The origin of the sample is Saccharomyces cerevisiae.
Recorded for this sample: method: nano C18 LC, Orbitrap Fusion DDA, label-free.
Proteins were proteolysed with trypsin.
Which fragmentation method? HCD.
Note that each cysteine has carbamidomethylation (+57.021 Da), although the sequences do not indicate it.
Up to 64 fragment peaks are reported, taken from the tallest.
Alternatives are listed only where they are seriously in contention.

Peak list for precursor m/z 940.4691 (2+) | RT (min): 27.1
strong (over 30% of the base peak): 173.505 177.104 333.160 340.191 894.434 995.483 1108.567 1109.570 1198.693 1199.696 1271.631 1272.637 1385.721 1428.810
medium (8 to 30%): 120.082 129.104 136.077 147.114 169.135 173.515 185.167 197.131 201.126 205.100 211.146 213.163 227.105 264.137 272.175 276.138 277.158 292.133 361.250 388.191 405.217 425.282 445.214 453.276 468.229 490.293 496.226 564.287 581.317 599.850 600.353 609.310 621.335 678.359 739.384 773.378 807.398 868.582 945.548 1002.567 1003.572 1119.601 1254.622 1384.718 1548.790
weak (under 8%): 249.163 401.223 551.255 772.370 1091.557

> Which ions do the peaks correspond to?
147.114 (y1), 361.250 (y3), 490.293 (y4), 621.335 (y5), 678.359 (y6), 807.398 (y7), 894.434 (y8), 995.483 (y9), 1108.567 (y10), 1271.631 (y11), 1384.718 (y12), 205.100 (b2), 333.160 (b3), 496.226 (b4), 609.310 (b5), 772.370 (b6), 129.104 (y1-H2O), 177.104 (a2), 468.229 (a4), 581.317 (a5), 405.217 (int(QYL)), 120.082 (immonium F), 136.077 (immonium Y)

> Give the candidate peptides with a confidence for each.
GFQYLYLTSEGMETLK
Chance of being right: 99%

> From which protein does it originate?
Acetyl-CoA carboxylase (ACC1, Q00955), residues 1652 to 1667.

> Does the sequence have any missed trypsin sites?
It has none.

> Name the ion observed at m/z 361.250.
The peak at m/z 361.250 belongs to y3, i.e. the last 3 residues (TLK), charge 1+.

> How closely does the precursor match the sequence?
The calculated m/z equals 940.4610; accordingly, the error equals +8.7 ppm.